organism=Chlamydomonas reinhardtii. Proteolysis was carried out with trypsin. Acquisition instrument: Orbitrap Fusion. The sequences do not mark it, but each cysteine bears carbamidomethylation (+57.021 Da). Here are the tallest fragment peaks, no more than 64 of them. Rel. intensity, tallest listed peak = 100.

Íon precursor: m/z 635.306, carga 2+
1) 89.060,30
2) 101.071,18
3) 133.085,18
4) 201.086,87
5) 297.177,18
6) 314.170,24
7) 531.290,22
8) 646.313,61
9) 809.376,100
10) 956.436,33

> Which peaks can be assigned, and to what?
201.086: b(2)+
314.170: b(3)+
531.290: y(4)+
646.313: y(5)+
809.376: y(6)+
956.436: y(7)+

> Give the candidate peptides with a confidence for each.
AELFYDINER
Confidence: near certain
Lower-ranked matches: none

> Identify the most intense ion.
The ion observed at m/z 809.376 is y(6)+. It represents the last 6 residues (YDINER), charge 1+.

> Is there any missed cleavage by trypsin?
No missed sites.

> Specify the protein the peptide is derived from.
protein-serine/threonine phosphatase (CHLRE_06g280500v5, A0A2K3DPP9), residues 480 to 489.

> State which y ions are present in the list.
y4, y5, y6 and y7.